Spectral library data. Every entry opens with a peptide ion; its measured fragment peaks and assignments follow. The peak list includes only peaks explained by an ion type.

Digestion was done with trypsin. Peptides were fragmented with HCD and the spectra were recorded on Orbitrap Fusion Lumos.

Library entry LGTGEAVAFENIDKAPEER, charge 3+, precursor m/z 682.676
120.081 20 imm. F
143.118 22 a2
159.076 15 int GT
171.113 37 b2
175.119 20 y1
272.161 18 b3
288.119 12 int TGE
304.162 26 y2
440.214 18 b5-H2O
458.228 12 b5
511.252 11 b6-H2O
530.258 41 y4
536.276 11 y9(2+)
601.295 39 y5
674.332 31 y11(2+)
676.674 46 precursor-H2O(3+)
677.008 64 precursor-NH3(3+)
709.850 94 y12(2+)
729.390 20 y6
759.385 69 y13(2+)
794.903 100 y14(2+)
844.416 30 y7
859.425 28 y15(2+)
887.935 65 y16(2+)
888.437 77 y16(2+)+i
938.459 34 y17(2+)
966.970 66 y18(2+)
1071.543 12 y9
ID confidence: 0.99